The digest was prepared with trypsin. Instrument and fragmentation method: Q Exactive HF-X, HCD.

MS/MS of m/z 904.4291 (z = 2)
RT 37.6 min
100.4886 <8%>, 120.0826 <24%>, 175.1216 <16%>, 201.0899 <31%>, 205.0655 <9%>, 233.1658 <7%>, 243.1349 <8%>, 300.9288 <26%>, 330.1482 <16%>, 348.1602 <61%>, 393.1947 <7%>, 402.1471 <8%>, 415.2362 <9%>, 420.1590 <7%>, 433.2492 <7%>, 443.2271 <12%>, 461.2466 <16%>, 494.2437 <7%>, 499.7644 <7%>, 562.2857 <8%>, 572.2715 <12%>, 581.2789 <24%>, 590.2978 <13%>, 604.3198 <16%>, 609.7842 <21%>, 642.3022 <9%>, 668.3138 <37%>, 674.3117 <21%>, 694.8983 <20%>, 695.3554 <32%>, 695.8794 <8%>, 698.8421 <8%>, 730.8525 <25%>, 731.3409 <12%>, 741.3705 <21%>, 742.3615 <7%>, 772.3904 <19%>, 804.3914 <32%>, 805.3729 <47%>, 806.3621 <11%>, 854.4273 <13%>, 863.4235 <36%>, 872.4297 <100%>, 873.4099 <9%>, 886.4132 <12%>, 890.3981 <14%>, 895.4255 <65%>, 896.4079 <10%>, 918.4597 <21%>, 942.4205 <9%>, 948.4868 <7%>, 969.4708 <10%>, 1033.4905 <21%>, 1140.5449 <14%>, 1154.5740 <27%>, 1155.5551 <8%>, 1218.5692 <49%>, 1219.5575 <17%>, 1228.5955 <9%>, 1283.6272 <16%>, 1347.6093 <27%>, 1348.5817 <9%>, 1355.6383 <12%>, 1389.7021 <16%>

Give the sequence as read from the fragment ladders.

Precursor record: m/z 904.4291 | charge 2+ | neutral mass 1806.844 Da.

We read the y series from the C-terminus, starting from water plus a proton (19.018):
y1 175.1216: +156.1038 = R
y3 393.1947: +218.0731 = possibly A + M(+15.99), or M + S
y4 494.2437: +101.0490 = T
y5 581.2789: +87.0352 = S
y6 668.3138: +87.0349 = S
y7 805.3729: +137.0591 = H
y8 918.4597: +113.0868 = L/I
y9 1033.4905: +115.0308 = D
y11 1218.5692: +185.0787 = possibly A + N, or G + Q
y12 1347.6093: +129.0401 = E
Final y -> MH+: 460.24 = a gap, left open

b ladder, starting at 1.007 for a proton, read from the N-terminus:
b2 201.0899: +200.0826 = possibly A + E
b3 348.1602: +147.0703 = F
b4 461.2466: +113.0864 = L/I
b5 590.2978: +129.0512 = E
b(n) 890.3981: +300.1003 = a gap, left open
b(n) 1140.5449: +250.1468 = possibly H + L/I

Putting the steps together: <gap 200.0826>FLE<gap 185.0787>DLHSST<gap 218.0731>R. This is not a full sequence. Each L may be isoleucine.

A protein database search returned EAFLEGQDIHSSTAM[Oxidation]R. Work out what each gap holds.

The gap of 200.0826 is EA, calculated 200.080.
The gap of 185.0787 is GQ, calculated 185.080.
The gap of 218.0731 is AM[Oxidation], calculated 218.073.
Whole peptide: calculated 1806.821 Da, measured 1806.844.

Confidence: 0.99
Matched peaks:
m/z 175.12: y1
m/z 393.19: y3
m/z 494.24: y4
m/z 581.28: y5
m/z 668.31: y6
m/z 805.37: y7
m/z 918.46: y8
m/z 1033.49: y9
m/z 1218.57: y11
m/z 609.78: y11(2+)
m/z 1347.61: y12
m/z 674.31: y12(2+)
m/z 730.85: y13(2+)
m/z 804.39: y14(2+)
m/z 201.09: b2
m/z 348.16: b3
m/z 461.25: b4
m/z 590.30: b5
m/z 890.40: b8
m/z 1140.54: b10
m/z 741.37: y7-CH4SO
m/z 1154.57: y11-CH4SO
m/z 772.39: y14-CH4SO(2+)
m/z 330.15: b3-H2O
m/z 572.27: b5-H2O
m/z 433.25: a4
m/z 872.43: parent-CH4SO(2+)
m/z 895.43: parent-H2O(2+)
m/z 243.13: int. LE
m/z 120.08: F immonium